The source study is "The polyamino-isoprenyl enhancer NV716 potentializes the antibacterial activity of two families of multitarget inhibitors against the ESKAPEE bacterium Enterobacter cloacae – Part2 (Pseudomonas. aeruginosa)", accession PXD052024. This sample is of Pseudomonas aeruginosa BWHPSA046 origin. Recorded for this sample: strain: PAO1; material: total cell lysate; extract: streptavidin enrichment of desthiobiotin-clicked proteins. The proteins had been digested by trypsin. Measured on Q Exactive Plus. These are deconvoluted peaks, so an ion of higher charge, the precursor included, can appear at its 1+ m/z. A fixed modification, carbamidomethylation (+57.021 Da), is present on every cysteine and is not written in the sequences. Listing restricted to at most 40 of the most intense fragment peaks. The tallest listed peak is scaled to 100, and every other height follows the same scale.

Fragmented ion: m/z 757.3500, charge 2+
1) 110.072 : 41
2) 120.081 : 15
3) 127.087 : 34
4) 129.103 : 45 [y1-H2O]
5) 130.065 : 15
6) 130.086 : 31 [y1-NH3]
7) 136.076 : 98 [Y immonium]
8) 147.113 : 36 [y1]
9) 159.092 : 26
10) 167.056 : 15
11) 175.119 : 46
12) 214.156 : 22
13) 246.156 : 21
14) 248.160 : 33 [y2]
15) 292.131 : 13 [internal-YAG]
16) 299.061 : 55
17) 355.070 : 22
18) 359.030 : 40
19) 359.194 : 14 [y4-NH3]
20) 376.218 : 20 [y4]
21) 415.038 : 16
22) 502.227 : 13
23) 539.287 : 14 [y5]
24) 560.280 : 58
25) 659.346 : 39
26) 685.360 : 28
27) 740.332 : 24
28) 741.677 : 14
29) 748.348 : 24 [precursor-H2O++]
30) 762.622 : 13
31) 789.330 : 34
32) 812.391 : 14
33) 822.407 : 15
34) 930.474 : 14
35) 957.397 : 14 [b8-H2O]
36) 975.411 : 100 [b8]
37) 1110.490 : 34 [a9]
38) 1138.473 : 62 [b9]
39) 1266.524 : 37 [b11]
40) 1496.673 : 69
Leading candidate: M[+15.9949]SK[+42.0106]RPDSDYAGTK 0.60; [+42.0106]-M[+15.9949]SKRPDSDYAGTK 0.30
The fragments leave the site open.
Observed mass: 1512.685 Da